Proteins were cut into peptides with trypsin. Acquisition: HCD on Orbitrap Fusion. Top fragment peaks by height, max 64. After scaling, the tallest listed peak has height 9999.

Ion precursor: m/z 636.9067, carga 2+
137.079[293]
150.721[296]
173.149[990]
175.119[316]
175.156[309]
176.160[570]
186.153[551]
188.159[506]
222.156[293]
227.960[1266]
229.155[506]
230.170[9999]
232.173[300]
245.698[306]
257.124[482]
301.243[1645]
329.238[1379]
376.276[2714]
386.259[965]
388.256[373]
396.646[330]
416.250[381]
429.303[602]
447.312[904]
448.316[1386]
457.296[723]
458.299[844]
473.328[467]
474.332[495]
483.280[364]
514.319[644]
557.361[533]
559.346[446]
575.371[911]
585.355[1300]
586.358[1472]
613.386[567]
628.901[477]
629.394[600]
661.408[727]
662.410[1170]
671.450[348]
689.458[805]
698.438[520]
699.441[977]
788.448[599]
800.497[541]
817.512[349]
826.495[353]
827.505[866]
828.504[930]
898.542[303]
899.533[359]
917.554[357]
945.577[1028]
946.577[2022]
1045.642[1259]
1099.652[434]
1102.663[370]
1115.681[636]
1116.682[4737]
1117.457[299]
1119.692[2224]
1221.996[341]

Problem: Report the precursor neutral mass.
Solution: Neutral mass = 2 × (m/z − 1.00728) = 1271.799 Da.

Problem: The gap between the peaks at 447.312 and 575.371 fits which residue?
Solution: The difference is 128.059, which corresponds to glutamine (Q), residue mass 128.059.

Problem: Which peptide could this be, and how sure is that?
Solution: [+229.1629]-VGAQLQAK[+229.1629]
Probability: 0.99

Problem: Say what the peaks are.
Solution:
* 376.276 = y1
* 447.312 = y2
* 575.371 = y3
* 329.238 = b1
* 386.259 = b2
* 457.296 = b3
* 585.355 = b4
* 698.438 = b5
* 826.495 = b6
* 557.361 = y3-H2O
* 301.243 = a1
* 429.303 = a3
* 257.124 = int. GAQ
* 230.170 = whole tag